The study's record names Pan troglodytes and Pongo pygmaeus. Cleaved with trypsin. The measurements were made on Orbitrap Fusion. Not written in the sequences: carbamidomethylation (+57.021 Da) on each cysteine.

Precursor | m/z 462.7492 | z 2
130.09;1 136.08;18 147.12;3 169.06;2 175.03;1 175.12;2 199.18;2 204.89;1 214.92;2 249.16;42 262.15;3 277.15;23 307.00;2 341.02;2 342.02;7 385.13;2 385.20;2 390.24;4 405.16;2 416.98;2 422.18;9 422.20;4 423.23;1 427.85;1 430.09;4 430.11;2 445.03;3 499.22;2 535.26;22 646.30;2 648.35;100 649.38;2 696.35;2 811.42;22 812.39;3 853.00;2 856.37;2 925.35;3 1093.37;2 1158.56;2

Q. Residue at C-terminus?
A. Arginine (R)

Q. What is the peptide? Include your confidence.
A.
#1 LYLLCSR 99%

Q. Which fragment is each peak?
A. imm. Y = 136.08; y1 = 175.12; a2 = 249.16; y2 = 262.15; b2 = 277.15; b3 = 390.24; y3-NH3 = 405.16; y3 = 422.18; y4 = 535.26; y5 = 648.35; y6 = 811.42

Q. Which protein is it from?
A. RNASE13 isoform 1 (CK820_G0047345, A0A2J8JHX0, Pan troglodytes), residues 134 to 140.

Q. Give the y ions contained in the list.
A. y1, y2, y3, y4, y5 and y6.